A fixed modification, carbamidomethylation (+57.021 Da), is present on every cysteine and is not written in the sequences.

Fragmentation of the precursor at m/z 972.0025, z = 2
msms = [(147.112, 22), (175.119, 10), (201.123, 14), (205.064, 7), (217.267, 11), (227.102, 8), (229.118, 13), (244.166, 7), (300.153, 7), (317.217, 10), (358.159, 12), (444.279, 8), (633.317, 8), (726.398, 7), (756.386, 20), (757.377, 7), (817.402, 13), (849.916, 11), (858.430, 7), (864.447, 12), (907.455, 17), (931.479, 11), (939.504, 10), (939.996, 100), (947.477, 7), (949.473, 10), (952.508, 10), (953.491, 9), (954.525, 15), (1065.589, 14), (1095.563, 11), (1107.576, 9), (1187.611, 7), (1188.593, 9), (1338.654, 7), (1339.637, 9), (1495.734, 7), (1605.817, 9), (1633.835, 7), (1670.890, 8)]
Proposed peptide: DLEIERPVLGM(+15.99)NENAVK (90%)
Theoretical neutral mass: 1941.9830 Da | Error: +3.8 ppm | Intensity explained: 46% | Taxon: Danio rerio | Precursor neutral mass: 1941.990 Da | Residues whose order the peaks leave open: D1-L2, I4-R6, P7-V8, G10-N14, A15-V16
Labelled peaks:
147.11  y1
201.12  a2
229.12  b2
317.22  y3
358.16  b3
756.39  b6
757.38  y7-CH4SO
940.00  p-CH4SO^2
952.51  b8
1065.59  b9
1187.61  y11

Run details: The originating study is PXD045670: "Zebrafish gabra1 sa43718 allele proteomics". Species sampled: Danio rerio. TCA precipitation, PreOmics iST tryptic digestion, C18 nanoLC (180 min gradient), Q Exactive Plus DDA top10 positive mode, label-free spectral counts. The sample: material: whole brain homogenate. Protein digestion was performed with trypsin.